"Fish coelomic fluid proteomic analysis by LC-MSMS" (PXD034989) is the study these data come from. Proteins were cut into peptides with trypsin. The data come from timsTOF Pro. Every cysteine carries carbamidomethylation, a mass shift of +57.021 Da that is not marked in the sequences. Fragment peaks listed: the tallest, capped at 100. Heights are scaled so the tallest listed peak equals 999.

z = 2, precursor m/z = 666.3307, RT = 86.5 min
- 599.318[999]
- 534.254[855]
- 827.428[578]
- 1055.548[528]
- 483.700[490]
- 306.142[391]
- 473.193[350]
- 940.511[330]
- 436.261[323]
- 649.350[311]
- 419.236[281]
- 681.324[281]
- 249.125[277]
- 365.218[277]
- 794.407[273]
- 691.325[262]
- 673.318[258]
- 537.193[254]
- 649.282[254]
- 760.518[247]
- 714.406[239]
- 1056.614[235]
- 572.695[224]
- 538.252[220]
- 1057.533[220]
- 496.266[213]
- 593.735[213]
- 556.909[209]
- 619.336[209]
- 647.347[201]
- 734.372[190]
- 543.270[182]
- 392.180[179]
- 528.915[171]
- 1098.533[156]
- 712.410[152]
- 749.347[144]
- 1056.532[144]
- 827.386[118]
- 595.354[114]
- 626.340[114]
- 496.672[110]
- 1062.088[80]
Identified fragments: y3 = 365.218, y4 = 436.261, y5 = 599.318, y6 = 712.410, y7 = 827.428, y8 = 940.511, y9 = 1055.548, a2 = 249.125, YAA internal = 306.142, DIY internal = 392.180
Possible identities:
#1 EFDLDIYAAFK: firm, 99%
PTMs: none; Monoisotopic mass: 1330.6445 Da; Explained intensity: 34%; Bond coverage: 7 of 10; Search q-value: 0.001; Observed mass: 1330.647 Da; Stretches of unproven order: E1-F2, A9-K11